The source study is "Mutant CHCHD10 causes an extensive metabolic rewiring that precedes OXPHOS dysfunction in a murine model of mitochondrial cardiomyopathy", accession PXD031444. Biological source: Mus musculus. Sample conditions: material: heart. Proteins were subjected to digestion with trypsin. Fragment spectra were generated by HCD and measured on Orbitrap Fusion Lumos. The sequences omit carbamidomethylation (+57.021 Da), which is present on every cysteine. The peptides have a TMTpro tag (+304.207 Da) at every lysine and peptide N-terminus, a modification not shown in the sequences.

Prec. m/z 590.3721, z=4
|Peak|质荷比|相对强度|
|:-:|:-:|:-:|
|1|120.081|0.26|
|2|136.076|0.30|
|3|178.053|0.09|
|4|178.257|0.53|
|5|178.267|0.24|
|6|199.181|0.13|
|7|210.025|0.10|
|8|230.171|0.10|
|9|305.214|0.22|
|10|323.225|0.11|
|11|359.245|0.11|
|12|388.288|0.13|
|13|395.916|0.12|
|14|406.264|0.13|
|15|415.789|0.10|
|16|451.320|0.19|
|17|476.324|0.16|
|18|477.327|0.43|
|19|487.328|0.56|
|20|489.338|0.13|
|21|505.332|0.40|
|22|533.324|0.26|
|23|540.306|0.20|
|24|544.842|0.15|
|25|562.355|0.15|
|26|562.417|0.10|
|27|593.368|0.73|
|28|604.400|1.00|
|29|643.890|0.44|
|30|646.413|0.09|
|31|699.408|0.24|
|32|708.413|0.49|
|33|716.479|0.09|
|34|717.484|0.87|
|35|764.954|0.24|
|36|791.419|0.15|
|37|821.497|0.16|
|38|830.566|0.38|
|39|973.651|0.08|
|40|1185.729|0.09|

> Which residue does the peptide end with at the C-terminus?
Arginine (R)

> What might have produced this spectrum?
- TVVILIETPDGIPVKR	99%

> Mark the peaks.
whole tag: 305.21
y8³⁺: 395.92
b1: 406.26
y6²⁺: 487.33
b2: 505.33
y7²⁺: 544.84
y8²⁺: 593.37
b3: 604.40
y9²⁺: 643.89
y10-H2O²⁺: 699.41
y10²⁺: 708.41
b4: 717.48
y11²⁺: 764.95
y12²⁺: 821.50
b5: 830.57
y6: 973.65
y8: 1185.73

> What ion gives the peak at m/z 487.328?
m/z 487.328 is y6²⁺: the last 6 residues (GIPVKR), charge 2+.